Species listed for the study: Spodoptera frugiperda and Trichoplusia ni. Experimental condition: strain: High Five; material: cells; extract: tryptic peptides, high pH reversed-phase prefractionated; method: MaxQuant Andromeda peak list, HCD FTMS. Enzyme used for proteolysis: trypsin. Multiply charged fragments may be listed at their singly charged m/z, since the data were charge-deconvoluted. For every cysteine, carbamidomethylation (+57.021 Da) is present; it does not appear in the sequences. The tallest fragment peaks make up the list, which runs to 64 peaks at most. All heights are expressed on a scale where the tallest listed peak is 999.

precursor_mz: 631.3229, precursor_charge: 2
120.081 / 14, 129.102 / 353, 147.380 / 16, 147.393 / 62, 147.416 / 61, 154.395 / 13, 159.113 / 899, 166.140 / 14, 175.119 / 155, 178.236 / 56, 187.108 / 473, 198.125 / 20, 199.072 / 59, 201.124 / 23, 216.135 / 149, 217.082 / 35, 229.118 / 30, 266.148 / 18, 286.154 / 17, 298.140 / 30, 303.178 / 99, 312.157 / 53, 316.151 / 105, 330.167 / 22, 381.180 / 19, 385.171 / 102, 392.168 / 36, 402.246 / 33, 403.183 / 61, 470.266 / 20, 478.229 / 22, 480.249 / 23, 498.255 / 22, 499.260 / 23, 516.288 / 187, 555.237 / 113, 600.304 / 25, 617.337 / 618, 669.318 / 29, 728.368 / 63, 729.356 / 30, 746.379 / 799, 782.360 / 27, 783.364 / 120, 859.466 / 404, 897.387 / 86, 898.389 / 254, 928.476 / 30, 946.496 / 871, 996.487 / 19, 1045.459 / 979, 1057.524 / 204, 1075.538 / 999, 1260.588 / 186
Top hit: SVESLQ(deam)TNVQR
ID confidence: firm
Mods: deamidation on Q6
Molecular formula: C51H88N16O21
Calculated monoisotopic mass: 1260.6310 Da
Intensity explained: 70%
Bonds covered: 9 of 10
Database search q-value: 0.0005
Protein match: 60S ribosomal protein L13 (LOC113497028, A0A7E5VV98)
Measured neutral mass: 1260.631 Da
Stretches of unproven order: S1-V2
Peak annotations:
159.113 a2
175.119 y1
187.108 b2
199.072 internal ES-H2O
201.124 internal SL
217.082 internal ES
229.118 internal VE
286.154 y2-NH3
298.140 b3-H2O
303.178 y2
312.157 internal ESL-H2O
316.151 b3
330.167 internal ESL
385.171 b4-H2O
402.246 y3
403.183 b4
498.255 b5-H2O
499.260 y4-NH3
516.288 y4
600.304 y5-NH3
617.337 y5
728.368 y6-H2O
729.356 y6-NH3
746.379 y6
859.466 y7
946.496 y8
1057.524 y9-H2O
1075.538 y9